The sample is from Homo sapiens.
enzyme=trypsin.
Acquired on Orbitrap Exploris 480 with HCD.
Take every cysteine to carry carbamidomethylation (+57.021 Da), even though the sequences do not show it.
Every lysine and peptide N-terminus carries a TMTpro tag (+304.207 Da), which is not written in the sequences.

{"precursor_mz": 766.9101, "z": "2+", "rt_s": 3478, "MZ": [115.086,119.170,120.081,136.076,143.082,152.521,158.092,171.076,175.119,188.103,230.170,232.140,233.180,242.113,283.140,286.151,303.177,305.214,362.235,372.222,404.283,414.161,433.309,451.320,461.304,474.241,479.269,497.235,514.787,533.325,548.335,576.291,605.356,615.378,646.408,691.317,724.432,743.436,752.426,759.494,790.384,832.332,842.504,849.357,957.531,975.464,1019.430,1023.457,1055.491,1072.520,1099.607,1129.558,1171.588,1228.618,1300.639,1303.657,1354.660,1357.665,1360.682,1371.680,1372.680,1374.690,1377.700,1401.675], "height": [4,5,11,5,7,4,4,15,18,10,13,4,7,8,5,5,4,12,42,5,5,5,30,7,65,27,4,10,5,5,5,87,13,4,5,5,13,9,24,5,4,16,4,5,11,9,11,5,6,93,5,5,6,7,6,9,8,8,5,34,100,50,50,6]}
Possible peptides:
1. GVPGQVDAAMAGR | very high
Monoisotopic mass: 1531.8102 Da
Explained intensity: 46%
Backbone bonds with an ion: 11 of 12
Precursor neutral mass: 1531.806 Da
Residues the ladder does not order: none
Interpreted peaks: y11 = 1072.52, y6 = 576.29, b2 = 461.30, b1 = 362.24, a2 = 433.31, y1 = 175.12, intact tag = 305.21, b7 = 957.53, int PGQVD = 497.24, b5 = 743.44, y10 = 975.46, int AA = 143.08, y11-NH3 = 1055.49, y12 = 1171.59, b9 = 1099.61, y7 = 691.32, int PGQ = 283.14, y3-NH3 = 286.15, y3 = 303.18, y8 = 790.38, int AA-CO = 115.09, b4 = 615.38, y2 = 232.14, y1-NH3 = 158.09, b6 = 842.50